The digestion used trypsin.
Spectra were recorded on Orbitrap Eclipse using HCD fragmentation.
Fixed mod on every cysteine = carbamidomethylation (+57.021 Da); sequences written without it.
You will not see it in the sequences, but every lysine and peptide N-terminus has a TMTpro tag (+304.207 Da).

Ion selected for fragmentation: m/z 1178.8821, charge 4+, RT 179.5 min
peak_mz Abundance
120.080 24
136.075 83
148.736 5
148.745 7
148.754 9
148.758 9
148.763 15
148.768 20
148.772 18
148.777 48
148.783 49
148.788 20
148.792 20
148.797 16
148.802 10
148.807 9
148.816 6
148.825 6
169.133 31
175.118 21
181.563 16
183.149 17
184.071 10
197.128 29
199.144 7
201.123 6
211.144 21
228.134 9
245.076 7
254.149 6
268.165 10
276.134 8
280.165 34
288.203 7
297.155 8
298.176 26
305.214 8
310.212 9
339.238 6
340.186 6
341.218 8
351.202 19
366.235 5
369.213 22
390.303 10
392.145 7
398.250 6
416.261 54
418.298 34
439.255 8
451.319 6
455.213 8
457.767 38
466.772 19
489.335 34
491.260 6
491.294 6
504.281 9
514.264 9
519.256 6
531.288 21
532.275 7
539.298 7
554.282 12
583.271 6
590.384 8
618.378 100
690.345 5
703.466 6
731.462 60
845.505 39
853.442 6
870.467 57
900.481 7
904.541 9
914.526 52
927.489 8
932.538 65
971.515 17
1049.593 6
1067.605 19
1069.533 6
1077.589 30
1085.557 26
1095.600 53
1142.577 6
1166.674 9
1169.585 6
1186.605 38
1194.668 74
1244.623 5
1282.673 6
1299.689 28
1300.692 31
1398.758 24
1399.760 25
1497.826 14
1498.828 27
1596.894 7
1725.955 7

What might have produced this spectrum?
LAELNSYVPVTAYTGPLVEDFLSGFQVVVLTNTPLEDQLR (confident, 99%)

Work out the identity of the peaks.
120.080 [F immonium], 136.075 [Y immonium], 169.133 [internal VP-28], 175.118 [y1], 183.149 [internal PL-28], 197.128 [internal VP], 199.144 [internal VV], 201.123 [internal VT], 211.144 [internal PL], 228.134 [internal LN], 245.076 [internal ED], 268.165 [internal GPL], 276.134 [internal FQ], 280.165 [internal PVT-18], 288.203 [y2], 298.176 [internal PVT], 305.214 [tag ion], 310.212 [internal PLV], 340.186 [internal PLE], 369.213 [internal PVTA], 390.303 [a1], 392.145 [internal EDF], 398.250 [y3-18], 416.261 [y3], 418.298 [b1], 439.255 [internal PLVE], 455.213 [internal PLED], 489.335 [b2], 514.264 [y4-17], 531.288 [y4], 532.275 [internal PVTAY], 554.282 [internal PLVED], 583.271 [internal PLEDQ], 590.384 [a3], 618.378 [b3], 703.466 [a4], 731.462 [b4], 845.505 [b5], 853.442 [y7-17], 870.467 [y7], 904.541 [a6], 914.526 [b6-18], 932.538 [b6], 971.515 [y8], 1067.605 [a7], 1077.589 [b7-18], 1085.557 [y9], 1095.600 [b7], 1166.674 [a8], 1169.585 [y10-17], 1186.605 [y10], 1194.668 [b8], 1282.673 [y11-17], 1299.689 [y11], 1300.692 [y11 iso1], 1398.758 [y12], 1399.760 [y12 iso1], 1497.826 [y13], 1596.894 [y14]

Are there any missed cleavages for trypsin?
Missed cleavages: none.

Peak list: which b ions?
b1, b2, b3, b4, b5, b6, b7 and b8.